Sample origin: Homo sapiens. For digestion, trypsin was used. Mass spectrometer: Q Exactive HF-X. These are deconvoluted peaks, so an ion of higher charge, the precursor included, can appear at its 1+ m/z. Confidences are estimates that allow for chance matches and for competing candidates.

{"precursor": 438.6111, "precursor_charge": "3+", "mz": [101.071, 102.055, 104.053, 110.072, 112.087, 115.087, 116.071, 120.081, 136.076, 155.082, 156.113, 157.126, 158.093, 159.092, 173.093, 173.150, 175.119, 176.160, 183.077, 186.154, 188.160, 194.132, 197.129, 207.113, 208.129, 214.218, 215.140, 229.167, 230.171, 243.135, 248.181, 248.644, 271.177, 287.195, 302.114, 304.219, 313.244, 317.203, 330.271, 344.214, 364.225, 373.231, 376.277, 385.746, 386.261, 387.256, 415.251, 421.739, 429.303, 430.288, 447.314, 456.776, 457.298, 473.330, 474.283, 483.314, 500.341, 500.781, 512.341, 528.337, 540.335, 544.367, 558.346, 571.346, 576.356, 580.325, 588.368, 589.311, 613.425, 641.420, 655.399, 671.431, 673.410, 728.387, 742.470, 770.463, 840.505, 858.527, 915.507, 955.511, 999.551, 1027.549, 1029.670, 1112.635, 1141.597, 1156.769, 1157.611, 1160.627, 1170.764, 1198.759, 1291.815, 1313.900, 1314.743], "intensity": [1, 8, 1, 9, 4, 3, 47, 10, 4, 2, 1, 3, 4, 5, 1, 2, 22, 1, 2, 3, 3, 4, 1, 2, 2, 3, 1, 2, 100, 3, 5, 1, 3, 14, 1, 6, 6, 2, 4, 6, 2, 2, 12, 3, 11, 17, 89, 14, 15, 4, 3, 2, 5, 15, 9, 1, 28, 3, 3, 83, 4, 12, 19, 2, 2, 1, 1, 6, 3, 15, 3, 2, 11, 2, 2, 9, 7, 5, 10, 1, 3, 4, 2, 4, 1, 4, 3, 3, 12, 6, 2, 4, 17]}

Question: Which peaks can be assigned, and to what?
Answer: 116.07 is y1+, 473.33 is y2+, 544.37 is y3+, 673.41 is y4+, 287.20 is b1+, 415.25 is b2+, 528.34 is b3+, 641.42 is b4+, 770.46 is b5+, 1198.76 is b7+, 655.40 is y4-H2O+, 387.26 is a2+, 500.34 is a3+, 613.43 is a4+, 742.47 is a5+, 1170.76 is a7+, 215.14 is internal LE-CO, 243.14 is internal LE, 429.30 is internal AK[TMT6plex], 540.34 is internal EAK[TMT6plex]-H2O, 558.35 is internal EAK[TMT6plex], 671.43 is internal LEAK[TMT6plex], 101.07 is Q immonium, 102.06 is E immonium, 230.17 is intact tag

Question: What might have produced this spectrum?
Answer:
1) [TMT6plex]-GQLLEAK[TMT6plex]P: 99%